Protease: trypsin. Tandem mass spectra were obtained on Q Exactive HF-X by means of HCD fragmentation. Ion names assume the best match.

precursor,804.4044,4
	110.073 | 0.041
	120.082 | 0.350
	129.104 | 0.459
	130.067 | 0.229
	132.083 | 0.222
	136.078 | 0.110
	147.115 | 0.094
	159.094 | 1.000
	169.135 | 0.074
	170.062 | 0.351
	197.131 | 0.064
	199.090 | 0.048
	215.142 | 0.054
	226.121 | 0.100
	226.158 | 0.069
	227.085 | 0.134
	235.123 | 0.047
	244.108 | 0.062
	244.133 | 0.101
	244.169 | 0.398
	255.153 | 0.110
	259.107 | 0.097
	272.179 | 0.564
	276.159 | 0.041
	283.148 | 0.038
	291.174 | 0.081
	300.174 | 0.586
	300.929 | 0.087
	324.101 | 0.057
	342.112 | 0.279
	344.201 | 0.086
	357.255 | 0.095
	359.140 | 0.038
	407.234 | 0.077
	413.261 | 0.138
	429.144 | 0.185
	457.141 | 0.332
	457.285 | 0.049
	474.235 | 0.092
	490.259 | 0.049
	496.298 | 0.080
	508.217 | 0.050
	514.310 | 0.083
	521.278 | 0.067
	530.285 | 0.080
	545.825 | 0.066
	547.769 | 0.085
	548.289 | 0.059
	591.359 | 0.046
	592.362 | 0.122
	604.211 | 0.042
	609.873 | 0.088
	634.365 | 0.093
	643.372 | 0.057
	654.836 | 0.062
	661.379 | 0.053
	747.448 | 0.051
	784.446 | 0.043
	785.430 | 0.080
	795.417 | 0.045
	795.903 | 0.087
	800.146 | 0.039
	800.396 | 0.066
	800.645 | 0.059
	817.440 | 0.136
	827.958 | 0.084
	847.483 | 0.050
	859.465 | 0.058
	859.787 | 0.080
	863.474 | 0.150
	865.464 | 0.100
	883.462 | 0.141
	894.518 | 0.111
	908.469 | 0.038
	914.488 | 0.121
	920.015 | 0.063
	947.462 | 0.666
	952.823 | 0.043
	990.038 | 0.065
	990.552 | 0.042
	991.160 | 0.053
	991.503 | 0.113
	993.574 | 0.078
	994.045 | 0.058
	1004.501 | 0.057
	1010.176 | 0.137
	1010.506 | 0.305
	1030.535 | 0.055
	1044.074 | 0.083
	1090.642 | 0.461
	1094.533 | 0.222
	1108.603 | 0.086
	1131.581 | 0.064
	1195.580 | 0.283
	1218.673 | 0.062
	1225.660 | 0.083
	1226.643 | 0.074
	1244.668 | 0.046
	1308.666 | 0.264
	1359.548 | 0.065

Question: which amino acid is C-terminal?
K = lysine.

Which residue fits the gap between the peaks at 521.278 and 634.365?
They sit 113.087 apart, and that matches leucine or isoleucine (L/I) (residue mass 113.084).

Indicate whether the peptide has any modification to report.
None to report.

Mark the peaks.
110.073 [immonium H], 120.082 [immonium F], 129.104 [y1-H2O], 136.078 [immonium Y], 147.115 [y1], 159.094 [immonium W], 226.158 [y2-H2O], 244.108 [b2], 244.169 [y2], 344.201 [int. PVF], 359.140 [b3], 407.234 [y3], 457.285 [int. PVFI], 521.278 [y4], 545.825 [y9++], 609.873 [y10++], 634.365 [y5], 747.448 [y6], 784.446 [y13++], 800.146 [parent-NH3++++], 800.396 [parent-NH3++++ 13C], 800.645 [parent-NH3++++ 13C2], 817.440 [y21+++], 827.958 [y14++], 863.474 [y15++], 865.464 [y23+++], 894.518 [y7], 914.488 [y24+++], 920.015 [y16++], 952.823 [y25+++], 991.160 [y26+++], 991.503 [y26+++ 13C], 1010.176 [y27+++], 1010.506 [y27+++ 13C], 1044.074 [y18++], 1090.642 [y9], 1108.603 [y19++], 1225.660 [y21++]

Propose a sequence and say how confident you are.
- WGDDFGSPHETFIASSFDKPVFILNYPK [secure]